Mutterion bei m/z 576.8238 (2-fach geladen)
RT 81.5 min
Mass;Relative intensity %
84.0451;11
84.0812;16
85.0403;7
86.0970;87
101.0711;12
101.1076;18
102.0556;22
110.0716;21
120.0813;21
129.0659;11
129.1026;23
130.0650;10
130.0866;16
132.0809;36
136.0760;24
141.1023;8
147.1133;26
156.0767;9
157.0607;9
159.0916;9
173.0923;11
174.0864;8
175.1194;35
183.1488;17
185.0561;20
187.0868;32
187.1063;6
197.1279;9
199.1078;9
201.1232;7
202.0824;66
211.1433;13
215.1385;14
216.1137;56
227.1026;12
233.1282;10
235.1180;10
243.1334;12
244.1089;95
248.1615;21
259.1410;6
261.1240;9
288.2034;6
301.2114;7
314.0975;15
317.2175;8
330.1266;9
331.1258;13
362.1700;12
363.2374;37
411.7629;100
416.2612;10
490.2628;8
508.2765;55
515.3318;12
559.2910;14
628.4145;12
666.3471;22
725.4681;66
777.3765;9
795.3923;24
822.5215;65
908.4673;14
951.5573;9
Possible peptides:
  SNEPPLVQIR [99%]
PTMs: none | Formula: C50H85N15O16 | Calculated monoisotopic mass: 1151.6299 Da | Explained intensity: 47% | Bond coverage: 8 of 9 | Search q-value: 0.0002 | Protein: sphinganine-1-phosphate aldolase (spl-3, Q966E7) | Residues: 60-69
Ion assignments: imm. E-H2O (84.0451) | imm. L/I (86.0970) | imm. Q (101.0711) | imm. E (102.0556) | a2 (174.0864) | y1 (175.1194) | int. PL-CO (183.1488) | b2-NH3 (185.0561) | int. EP-CO (199.1078) | b2 (202.0824) | int. PL (211.1433) | int. EP (227.1026) | y2 (288.2034) | b3-NH3 (314.0975) | b3 (331.1258) | y6++ (363.2374) | y7++ (411.7629) | y3 (416.2612) | y4 (515.3318) | y5 (628.4145) | y6 (725.4681) | y7 (822.5215) | y8 (951.5573)
Probably co-isolated: GWIESAPYTK (2+), giving y1 (147.1133) | b2 (244.1089) | y2 (248.1615) | y4 (508.2765) | y6 (666.3471) | y7 (795.3923) | y8 (908.4673)

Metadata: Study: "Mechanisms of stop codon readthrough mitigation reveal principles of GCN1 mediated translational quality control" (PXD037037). Species listed for the study: Caenorhabditis elegans and Homo sapiens. For digestion, trypsin was used. Mass spectrometer Q Exactive HF, fragmentation HCD.